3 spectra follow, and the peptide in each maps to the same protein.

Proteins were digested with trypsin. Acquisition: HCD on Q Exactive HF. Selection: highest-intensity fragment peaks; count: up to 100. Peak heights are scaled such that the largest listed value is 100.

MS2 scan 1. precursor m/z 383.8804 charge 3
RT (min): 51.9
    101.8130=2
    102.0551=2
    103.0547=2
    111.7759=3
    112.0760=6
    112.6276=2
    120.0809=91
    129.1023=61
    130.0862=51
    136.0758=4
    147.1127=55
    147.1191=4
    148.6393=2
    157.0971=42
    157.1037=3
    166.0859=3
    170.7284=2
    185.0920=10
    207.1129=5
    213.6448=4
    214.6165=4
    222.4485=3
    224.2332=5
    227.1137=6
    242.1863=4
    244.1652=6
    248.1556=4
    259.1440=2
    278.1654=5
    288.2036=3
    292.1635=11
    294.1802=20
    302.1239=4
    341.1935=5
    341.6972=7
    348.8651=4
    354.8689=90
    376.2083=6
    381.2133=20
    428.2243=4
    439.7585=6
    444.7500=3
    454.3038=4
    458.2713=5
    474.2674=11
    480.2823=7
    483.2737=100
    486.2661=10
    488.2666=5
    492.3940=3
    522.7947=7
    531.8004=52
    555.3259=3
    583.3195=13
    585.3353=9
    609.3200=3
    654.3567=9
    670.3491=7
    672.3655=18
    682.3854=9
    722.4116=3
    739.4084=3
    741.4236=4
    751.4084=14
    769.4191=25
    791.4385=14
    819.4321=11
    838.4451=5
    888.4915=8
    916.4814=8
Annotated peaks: y1 +K 147.11 | y2 +F 294.18 | y3 +S 381.21 | y4 +V 480.28 | y5 +E 609.32 | y6 +I 722.41 | y7++ +R 439.76 | y8++ +S 483.27 | y9++ +P 531.80 | y9+++ 354.87 | b2 +SP 185.09 | b4 +SR 428.22 | b4++ 214.62 | b6 +IE 670.35 | b7 +V 769.42 | y1-H2O 129.10 | y1-NH3 130.09 | y8-H2O++ 474.27 | y9-H2O++ 522.79 | b7-H2O 751.41 | b7-H2O++ 376.21 | b8-H2O 838.45 | a2 157.10 | a7 741.42 | int. PSR 341.19 | int. SRIE 486.27 | int. PSRIE 583.32 | int. PSRIEV 682.39 | imm. E 102.06 | imm. F 120.08
Top hit: SPSRIEVSFK (prob. 0.99)

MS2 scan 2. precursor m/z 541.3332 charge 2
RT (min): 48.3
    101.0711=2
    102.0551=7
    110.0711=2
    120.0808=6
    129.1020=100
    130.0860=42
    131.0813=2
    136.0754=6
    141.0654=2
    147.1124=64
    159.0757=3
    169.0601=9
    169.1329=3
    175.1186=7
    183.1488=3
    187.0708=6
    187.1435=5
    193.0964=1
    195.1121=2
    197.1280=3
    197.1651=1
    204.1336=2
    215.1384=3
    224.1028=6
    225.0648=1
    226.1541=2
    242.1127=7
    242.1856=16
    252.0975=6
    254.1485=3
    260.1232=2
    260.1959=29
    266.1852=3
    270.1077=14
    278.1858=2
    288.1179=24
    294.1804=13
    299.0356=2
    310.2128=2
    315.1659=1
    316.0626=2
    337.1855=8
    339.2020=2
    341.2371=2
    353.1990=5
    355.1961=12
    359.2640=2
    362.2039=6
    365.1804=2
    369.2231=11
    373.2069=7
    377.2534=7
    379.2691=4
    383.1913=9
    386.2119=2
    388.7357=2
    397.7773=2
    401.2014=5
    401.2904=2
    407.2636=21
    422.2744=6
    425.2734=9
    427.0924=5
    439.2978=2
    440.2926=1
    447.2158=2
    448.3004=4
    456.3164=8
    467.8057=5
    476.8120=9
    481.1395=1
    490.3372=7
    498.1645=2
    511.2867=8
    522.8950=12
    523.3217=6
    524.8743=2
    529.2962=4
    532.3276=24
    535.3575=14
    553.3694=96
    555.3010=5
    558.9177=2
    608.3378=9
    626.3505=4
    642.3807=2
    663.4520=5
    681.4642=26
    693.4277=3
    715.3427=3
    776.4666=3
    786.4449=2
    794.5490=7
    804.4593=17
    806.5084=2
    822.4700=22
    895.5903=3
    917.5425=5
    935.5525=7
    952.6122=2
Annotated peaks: y1 +K 147.11 | y2 +I 260.20 | y3 +V 359.26 | y4 +P 456.32 | y5 +P 553.37 | y6 +K 681.46 | y6++ 341.24 | y7 +L 794.55 | y7++ 397.78 | y8 +T 895.59 | y8++ 448.30 | y9 +G 952.61 | y9++ 476.81 | b2 +EG 187.07 | b3 +T 288.12 | b4 +L 401.20 | b5 +K 529.30 | b6 +P 626.35 | b7++ +P 362.20 | b8 +V 822.47 | b9 +I 935.55 | y1-H2O 129.10 | y1-NH3 130.09 | y2-H2O 242.19 | y9-H2O++ 467.81 | b2-H2O 169.06 | b3-H2O 270.11 | b4-H2O 383.19 | b5-H2O 511.29 | b6-H2O 608.34 | b7-H2O++ 353.20 | b8-H2O 804.46 | b9-H2O 917.54 | a1 102.06 | a2 159.08 | a3 260.12 | a4 373.21 | p-H2O++ 532.33 | int. PV-CO 169.13 | int. TL-CO 187.14 | int. PP 195.11 | int. PV 197.13 | int. TL 215.14 | int. KP 226.15 | int. PPV 294.18 | int. PVI 310.21 | int. PPVI 407.26 | int. KPPV 422.27
Top hit: EGTLKPPVIK (prob. 0.99)

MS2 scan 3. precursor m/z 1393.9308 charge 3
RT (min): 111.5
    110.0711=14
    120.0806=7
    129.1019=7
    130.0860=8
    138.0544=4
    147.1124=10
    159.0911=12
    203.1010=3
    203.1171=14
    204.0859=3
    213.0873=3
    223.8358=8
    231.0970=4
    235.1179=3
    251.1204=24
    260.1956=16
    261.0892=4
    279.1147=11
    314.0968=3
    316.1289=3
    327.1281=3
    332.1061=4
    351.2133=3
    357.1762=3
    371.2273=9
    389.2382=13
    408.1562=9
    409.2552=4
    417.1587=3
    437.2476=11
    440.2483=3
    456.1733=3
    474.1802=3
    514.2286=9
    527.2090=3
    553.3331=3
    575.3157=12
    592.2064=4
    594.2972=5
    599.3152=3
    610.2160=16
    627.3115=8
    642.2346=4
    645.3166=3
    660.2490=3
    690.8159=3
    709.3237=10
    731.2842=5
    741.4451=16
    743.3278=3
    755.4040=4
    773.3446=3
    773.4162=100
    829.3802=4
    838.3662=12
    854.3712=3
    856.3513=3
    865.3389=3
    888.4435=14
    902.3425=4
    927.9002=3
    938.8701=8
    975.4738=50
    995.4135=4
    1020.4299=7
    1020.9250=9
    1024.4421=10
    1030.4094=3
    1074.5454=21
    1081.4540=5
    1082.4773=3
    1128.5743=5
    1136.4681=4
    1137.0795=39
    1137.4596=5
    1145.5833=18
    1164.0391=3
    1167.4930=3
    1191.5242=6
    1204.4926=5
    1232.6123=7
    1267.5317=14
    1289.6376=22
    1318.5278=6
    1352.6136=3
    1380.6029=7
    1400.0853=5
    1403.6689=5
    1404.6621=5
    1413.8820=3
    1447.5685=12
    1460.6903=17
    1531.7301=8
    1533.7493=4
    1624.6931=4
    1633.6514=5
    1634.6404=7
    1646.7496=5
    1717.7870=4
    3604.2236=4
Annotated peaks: y1 +K 147.11 | y2 +L 260.20 | y3 +E 389.24 | y4 +W 575.32 | y6 +PT 773.42 | y7 +D 888.44 | y8 +S 975.47 | y9 +V 1074.55 | y10 +A 1145.58 | y11 +S 1232.61 | y12 +G 1289.64 | y12++ 645.32 | y13 +N 1403.67 | y14 +G 1460.69 | y15 +A 1531.73 | y16 +D 1646.75 | y17 +A 1717.79 | b2 +FM 279.11 | b3 +E 408.16 | b5 +SD 610.22 | b11 1318.53 | b12 +E 1447.57 | b13 +W 1633.65 | b16++ +GGE 938.87 | b17++ +I 995.41 | b23++ 1267.53 | y1-H2O 129.10 | y1-NH3 130.09 | y3-H2O 371.23 | y6-H2O 755.40 | b5-H2O 592.21 | b15-H2O++ 865.34 | a2 251.12 | int. ET-CO 203.10 | int. DP 213.09 | int. ET 231.10 | int. ME 261.09 | int. ESD-H2O 314.10 | int. EW 316.13 | int. ESD 332.11 | int. PPR 351.21 | int. GGEI 357.18 | int. GETE 417.16 | int. PTWE 514.23 | int. PPRNE 594.30 | int. PTWEL 627.31 | int. PPRNED 709.32 | imm. F 120.08 | imm. W 159.09 | y13 13C 1404.66
Top hit: FMESDPPRNEDEWGGEIGGETEADAGNGSAVSDPTWELK (prob. 0.99)

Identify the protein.
Probable plastid-lipid-associated protein 3, chloroplastic (PAP3, O82291, Arabidopsis thaliana).

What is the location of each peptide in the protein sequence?
FMESDPPRNEDEWGGEIGGETEADAGNGSAVSDPTWELK (116-154), SPSRIEVSFK (268-277), EGTLKPPVIK (278-287).

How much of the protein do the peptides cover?
In residues: 59 of 376, or 16%.